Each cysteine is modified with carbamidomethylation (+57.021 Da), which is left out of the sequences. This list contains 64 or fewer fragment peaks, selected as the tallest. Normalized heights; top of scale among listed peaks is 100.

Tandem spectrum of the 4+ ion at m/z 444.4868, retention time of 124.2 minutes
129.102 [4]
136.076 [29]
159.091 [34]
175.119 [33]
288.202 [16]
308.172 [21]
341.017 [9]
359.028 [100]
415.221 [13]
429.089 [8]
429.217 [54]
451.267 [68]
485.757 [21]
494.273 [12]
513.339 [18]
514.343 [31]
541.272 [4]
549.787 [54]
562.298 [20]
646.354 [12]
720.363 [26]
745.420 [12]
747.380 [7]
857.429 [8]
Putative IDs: {"ARTYLDHLQPEYLR": 0.99}
Elemental formula: C80H123N23O23
Monoisotopic mass: 1773.9162 Da
Precursor error: +1.1 ppm
Protein: Methionine--tRNA ligase (metG, Q88NV7)
Protein positions: 342-355
Taxon: Pseudomonas putida
Measured neutral mass: 1773.918 Da
Stretches of unproven order: A1-D6, P10-E11
Peak annotations:
451.267  y3
549.787  b9²⁺
429.217  b7²⁺
175.119  y1
136.076  immonium Y
720.363  b6
485.757  b8²⁺
562.298  y4-H2O
288.202  y2
857.429  b7
541.272  b9-NH3²⁺

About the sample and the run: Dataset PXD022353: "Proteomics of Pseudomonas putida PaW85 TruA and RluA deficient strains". Origin (species): Pseudomonas putida KT2440. Sample conditions: strain: PaW85 (KT2440 isogenic); material: whole cells; genotype: truA deletion; medium: M9 glucose + casamino acids; time: mid-log phase. Protease: trypsin. Spectra from LTQ Orbitrap XL.